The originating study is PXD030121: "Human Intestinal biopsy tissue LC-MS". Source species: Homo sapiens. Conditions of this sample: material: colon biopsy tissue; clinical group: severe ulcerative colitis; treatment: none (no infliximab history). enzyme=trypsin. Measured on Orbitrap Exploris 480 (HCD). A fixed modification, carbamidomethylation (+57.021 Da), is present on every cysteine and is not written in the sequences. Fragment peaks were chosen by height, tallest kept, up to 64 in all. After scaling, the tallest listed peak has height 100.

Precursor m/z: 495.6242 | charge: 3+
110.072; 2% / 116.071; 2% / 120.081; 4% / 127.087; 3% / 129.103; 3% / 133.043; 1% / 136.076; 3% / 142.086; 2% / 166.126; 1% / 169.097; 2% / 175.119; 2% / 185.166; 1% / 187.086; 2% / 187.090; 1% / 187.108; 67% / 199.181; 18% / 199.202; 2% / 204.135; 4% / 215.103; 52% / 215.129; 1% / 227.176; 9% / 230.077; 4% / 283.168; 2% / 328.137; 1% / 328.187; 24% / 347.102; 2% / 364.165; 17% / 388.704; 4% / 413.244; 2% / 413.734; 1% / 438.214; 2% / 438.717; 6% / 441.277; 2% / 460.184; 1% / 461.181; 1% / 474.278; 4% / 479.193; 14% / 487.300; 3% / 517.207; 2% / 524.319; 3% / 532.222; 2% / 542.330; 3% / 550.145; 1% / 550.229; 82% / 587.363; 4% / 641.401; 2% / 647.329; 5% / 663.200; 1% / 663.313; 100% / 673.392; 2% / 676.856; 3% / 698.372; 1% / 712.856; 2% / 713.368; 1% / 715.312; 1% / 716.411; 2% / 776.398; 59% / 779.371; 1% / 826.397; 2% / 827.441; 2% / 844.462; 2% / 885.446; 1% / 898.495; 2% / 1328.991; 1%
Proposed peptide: KLQATVQELQK(carb)R
Conf.: tentative, 40%
Close rivals: other (tentative, 60%)
Measured neutral mass: 1483.851 Da
Annotation: y1 at 175.119; y6-18^2+ at 413.734; b4 at 441.277; y3 at 474.278; b5-18 at 524.319; b5 at 542.330; y4 at 587.363; b6 at 641.401; y5 at 716.411; y6-17 at 827.441; y6 at 844.462; b8 at 898.495